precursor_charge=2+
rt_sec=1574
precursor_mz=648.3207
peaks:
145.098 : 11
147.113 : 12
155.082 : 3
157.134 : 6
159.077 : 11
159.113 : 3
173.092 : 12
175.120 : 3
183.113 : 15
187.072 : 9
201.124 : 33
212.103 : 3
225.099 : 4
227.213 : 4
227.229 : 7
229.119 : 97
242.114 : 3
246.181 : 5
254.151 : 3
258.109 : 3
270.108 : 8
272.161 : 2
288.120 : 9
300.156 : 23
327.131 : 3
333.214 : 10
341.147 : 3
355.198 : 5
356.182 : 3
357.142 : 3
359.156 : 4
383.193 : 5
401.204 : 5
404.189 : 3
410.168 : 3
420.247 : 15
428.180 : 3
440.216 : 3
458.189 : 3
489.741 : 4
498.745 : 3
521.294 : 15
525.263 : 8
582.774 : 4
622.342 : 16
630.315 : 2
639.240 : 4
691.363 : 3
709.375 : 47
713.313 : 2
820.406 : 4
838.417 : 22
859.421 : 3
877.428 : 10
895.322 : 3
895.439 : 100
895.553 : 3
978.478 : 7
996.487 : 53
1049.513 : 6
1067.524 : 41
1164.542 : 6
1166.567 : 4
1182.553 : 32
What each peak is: 147.11 = y(1), 246.18 = y(2), 333.21 = y(3), 420.25 = y(4), 521.29 = y(5), 622.34 = y(6), 709.38 = y(7), 838.42 = y(8), 895.44 = y(9), 996.49 = y(10), 498.75 = y(10)++, 1067.52 = y(11), 1182.55 = y(12), 229.12 = b(2), 300.16 = b(3), 401.20 = b(4), 691.36 = y(7)-H2O, 820.41 = y(8)-H2O, 877.43 = y(9)-H2O, 978.48 = y(10)-H2O, 489.74 = y(10)-H2O++, 1049.51 = y(11)-H2O, 525.26 = y(11)-H2O++, 1164.54 = y(12)-H2O, 582.77 = y(12)-H2O++, 383.19 = b(4)-H2O, 440.22 = b(5)-H2O, 201.12 = a(2), 272.16 = a(3), 145.10 = int(AT-CO), 155.08 = int(AT-H2O), 159.08 = int(TG), 173.09 = int(AT), 187.07 = int(DA), 270.11 = int(DAT-H2O), 288.12 = int(DAT), 359.16 = int(ATGE)
Proposed peptide: LDATGESTTSSVK
Confidence: very strong
Close rivals: none in contention
Modifications: none; Calculated monoisotopic mass: 1294.6252 Da; Share of listed intensity explained: 87%; Cleavages seen: 12 of 12; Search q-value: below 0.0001; Protein: ATP-dependent RNA helicase (ddx18, Q6DRL1); Residues: 83-95; Organism: Danio rerio; Measured neutral mass: 1294.627 Da

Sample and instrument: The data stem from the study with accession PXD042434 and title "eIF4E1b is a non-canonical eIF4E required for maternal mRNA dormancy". Origin (species): Danio rerio. Protein digestion was performed with trypsin. Ions fragmented via HCD.